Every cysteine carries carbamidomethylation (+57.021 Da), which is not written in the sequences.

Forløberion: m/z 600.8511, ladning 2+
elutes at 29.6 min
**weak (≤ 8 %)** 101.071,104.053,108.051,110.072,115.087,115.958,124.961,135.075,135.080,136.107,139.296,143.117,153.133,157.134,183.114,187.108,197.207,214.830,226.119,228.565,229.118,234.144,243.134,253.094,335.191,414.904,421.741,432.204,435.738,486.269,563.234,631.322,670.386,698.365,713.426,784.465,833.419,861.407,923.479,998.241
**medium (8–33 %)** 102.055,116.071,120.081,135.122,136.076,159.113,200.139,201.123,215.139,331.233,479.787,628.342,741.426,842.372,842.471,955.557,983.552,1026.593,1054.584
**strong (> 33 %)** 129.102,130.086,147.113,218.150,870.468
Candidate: LESRALAEIAK
Posterior probability: 99%
Elemental formula: C52H93N15O17; Precursor error: +0.2 ppm; Cleavages seen: 7 of 10; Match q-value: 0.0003; Source protein: Splicing factor, proline- and glutamine-rich (Sfpq, Q8VIJ6); Position in protein: 331-341; Stretches of unproven order: L1-E2, S3-R4, A5-L6
What each peak is: b8 = 870.468 | y1-H2O = 129.102 | y1 = 147.113 | y2 = 218.150 | y1-NH3 = 130.086 | b9 = 983.552 | b7 = 741.426 | imm. E = 102.055 | y2-NH3 = 201.123 | a8 = 842.471 | a10 = 1026.593 | b10 = 1054.584 | a2 = 215.139 | y2-H2O = 200.139 | y3 = 331.233 | y9++ = 479.787 | a9 = 955.557 | b2 = 243.134 | b4 = 486.269 | b6 = 670.386 | b8++ = 435.738 | a7 = 713.426

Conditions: The sample originates from Mus musculus. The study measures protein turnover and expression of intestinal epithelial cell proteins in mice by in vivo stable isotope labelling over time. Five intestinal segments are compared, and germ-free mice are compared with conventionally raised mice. Sample conditions: treatment: germ-free. Cleaved with trypsin. Spectra were acquired by HCD fragmentation.